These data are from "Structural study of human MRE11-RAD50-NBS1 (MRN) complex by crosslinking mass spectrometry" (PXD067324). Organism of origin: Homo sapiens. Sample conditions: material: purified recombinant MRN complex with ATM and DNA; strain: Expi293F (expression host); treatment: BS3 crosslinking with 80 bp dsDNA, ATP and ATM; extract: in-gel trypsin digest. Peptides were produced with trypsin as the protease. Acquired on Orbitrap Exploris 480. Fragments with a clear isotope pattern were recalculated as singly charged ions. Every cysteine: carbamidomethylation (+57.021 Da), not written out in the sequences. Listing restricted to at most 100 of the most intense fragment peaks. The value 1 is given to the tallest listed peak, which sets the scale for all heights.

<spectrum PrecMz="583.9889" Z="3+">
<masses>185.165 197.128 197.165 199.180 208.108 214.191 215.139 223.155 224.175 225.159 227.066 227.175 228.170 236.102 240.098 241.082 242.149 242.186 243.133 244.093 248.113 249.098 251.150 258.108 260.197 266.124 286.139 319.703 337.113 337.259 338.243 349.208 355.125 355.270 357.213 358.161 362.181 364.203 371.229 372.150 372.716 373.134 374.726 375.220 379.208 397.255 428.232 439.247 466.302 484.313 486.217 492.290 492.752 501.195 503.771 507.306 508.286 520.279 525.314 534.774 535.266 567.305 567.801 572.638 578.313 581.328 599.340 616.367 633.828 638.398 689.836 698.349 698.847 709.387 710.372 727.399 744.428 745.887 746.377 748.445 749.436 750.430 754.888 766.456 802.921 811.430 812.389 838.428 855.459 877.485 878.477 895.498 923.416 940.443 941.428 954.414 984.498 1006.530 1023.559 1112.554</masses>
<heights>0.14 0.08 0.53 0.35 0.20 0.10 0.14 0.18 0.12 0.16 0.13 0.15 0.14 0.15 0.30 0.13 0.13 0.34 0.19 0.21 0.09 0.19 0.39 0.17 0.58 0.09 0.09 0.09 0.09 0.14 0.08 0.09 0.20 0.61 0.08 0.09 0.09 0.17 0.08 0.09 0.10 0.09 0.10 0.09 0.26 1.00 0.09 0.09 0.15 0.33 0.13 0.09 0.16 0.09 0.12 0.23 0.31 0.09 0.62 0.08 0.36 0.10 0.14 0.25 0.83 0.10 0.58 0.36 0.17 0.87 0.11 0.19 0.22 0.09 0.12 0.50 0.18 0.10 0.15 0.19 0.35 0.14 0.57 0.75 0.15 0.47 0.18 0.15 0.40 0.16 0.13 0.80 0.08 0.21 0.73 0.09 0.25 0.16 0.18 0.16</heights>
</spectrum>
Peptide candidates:
  KLIQ(+0.98)DQQEQIQHLK (0.99)
Mods: deamidation on Q4
Error: +1.6 ppm
Bonds covered: 12 of 13
Source protein: DNA repair protein RAD50 (RAD50, Q92878)
Organism: Homo sapiens
Measured neutral mass: 1748.945 Da
Stretches of unproven order: L13-K14
Interpreted peaks: 397.255 y3, 638.398 y5, 578.313 parent-17^3, 895.498 y7, 766.456 y6, 525.314 y4, 355.270 b3, 599.340 b5, 260.197 y2, 754.888 y12^2, 727.399 b6, 811.430 y13^2, 855.459 b7, 251.150 int HL, 749.436 y6-17, 199.180 int LI-28, 242.186 b2, 484.313 b4, 508.286 y4-17, 240.098 int QE-18, 379.208 int IQH, 984.498 b8, 507.306 y4-18, 698.847 y11^2+i, 244.093 int DQ, 243.133 int IQ(+0.98), 698.349 y11^2, 223.155 int HL-28, 1023.559 y8, 364.203 b6^2, 258.108 int QE, 633.828 y10^2, 1006.530 y8-17, 877.485 y7-18, 1112.554 b9, 225.159 b2-17, 492.752 b8^2, 802.921 y13-17^2, 466.302 b4-18, 227.175 int LI, 746.377 y12-17^2, 838.428 b7-17, 567.801 y9-17^2, 215.139 int IQ(+0.98)-28, 337.259 b3-18, 486.217 int IQ(+0.98)DQ, 878.477 y7-17, 242.149 int QI, 224.175 b2-18, 710.372 b6-17, 503.771 y8-17^2, 689.836 y11-17^2, 214.191 a2, 581.328 b5-18, 567.305 y9-18^2, 745.887 b12^2, 266.124 int QH, 709.387 b6-18, 372.150 int DQQ, 428.232 b7^2, 375.220 y6-17^2, 492.290 int IQHL, 319.703 y5^2, 439.247 y7-18^2, 358.161 int IQ(+0.98)D, 373.134 int Q(+0.98)DQ, 501.195 int Q(+0.98)DQQ, 338.243 b3-17